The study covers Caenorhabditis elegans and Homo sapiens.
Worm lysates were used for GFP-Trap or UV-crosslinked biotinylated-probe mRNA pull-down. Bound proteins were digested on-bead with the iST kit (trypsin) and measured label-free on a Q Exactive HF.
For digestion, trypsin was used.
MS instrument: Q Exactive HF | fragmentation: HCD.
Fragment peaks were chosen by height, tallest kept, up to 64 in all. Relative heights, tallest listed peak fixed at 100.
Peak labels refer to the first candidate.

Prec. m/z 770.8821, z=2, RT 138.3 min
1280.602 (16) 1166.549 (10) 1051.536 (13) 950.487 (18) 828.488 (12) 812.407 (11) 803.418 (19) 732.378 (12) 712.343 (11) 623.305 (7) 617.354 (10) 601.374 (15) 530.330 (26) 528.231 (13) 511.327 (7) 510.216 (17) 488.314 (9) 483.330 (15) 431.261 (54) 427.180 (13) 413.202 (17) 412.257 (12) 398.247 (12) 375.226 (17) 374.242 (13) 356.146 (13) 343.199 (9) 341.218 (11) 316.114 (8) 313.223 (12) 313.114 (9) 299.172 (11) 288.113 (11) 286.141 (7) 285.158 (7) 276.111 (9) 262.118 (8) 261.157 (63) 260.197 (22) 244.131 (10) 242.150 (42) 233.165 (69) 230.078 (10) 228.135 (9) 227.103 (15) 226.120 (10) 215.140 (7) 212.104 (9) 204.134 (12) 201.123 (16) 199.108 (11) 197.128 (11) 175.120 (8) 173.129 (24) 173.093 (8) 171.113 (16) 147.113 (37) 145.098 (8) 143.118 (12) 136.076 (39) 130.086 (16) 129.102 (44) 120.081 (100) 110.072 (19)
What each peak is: [(147.113, "y1 +K"), (260.197, "y2 +L"), (375.226, "y3 +D"), (488.314, "y4 +I"), (617.354, "y5 +E"), (732.378, "y6 +D"), (803.418, "y7 +A"), (950.487, "y8 +F"), (1051.536, "y9 +T"), (1280.602, "y11 +ND"), (261.157, "b2 +IF"), (1166.549, "b10"), (129.102, "y1-H2O"), (130.086, "y1-NH3"), (233.165, "a2"), (316.114, "ADE internal"), (120.081, "Imm-F")]
Sequences that fit: {"IFNDTFADEIDLK": "99%"}
Protein: Small ribosomal subunit protein uS17m (mrps-17, Q11189)
Protein positions: 110-122
Observed mass: 1539.750 Da
Order taken from the database: I1-F2, N3-D4